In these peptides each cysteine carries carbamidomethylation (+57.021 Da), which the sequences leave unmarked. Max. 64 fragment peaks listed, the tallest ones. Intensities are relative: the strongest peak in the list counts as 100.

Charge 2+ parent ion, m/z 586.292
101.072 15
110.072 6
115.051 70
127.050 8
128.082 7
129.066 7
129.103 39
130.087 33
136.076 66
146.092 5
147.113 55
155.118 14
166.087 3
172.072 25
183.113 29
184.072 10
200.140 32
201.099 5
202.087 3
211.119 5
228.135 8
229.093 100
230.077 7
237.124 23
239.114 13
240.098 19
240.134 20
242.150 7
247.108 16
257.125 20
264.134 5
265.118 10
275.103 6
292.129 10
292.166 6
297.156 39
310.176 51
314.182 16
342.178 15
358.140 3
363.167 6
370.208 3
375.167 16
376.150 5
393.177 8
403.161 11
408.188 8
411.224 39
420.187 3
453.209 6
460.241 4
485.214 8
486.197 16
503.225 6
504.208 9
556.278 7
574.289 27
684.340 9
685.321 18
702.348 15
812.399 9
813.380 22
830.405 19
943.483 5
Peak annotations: {"229.093": "b3", "115.051": "b2", "136.076": "imm Y", "147.113": "y1", "310.176": "y2", "411.224": "y3", "129.103": "y1-H2O", "130.087": "y1-NH3", "200.140": "int(NI-CO)", "574.289": "y4", "172.072": "int(GN)", "237.124": "int(YT-CO)", "813.380": "y6-NH3", "257.125": "int(QQ)", "830.405": "y6", "685.321": "y5-NH3", "314.182": "a4", "247.108": "int(YT-H2O)", "375.167": "int(QYT-H2O)", "702.348": "y5", "101.072": "imm Q", "342.178": "b4", "265.118": "int(YT)", "292.129": "int(QY)", "812.399": "y6-H2O", "684.340": "y5-H2O", "228.135": "int(NI)", "393.177": "int(QYT)", "556.278": "y4-H2O", "242.150": "int(IQ)", "453.209": "b5-NH3", "292.166": "y2-H2O", "264.134": "int(QY-CO)", "201.099": "a3", "943.483": "y7", "420.187": "int(QQY)", "370.208": "int(IQQ)"}
Best match: GGNIQQYTYK (99%)
PTMs: none | Bonds covered: 8 of 9 | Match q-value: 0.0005 | Protein's organism: Mus musculus

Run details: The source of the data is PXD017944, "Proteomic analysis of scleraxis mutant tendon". The sample was obtained from Mus musculus. Sample details: material: plantaris tendon; genotype: wild type; treatment: mechanical overload; time: 14 days overload; extract: 4 M guanidine-HCl soluble fraction. For digestion, trypsin was used. Spectra were acquired on Q Exactive.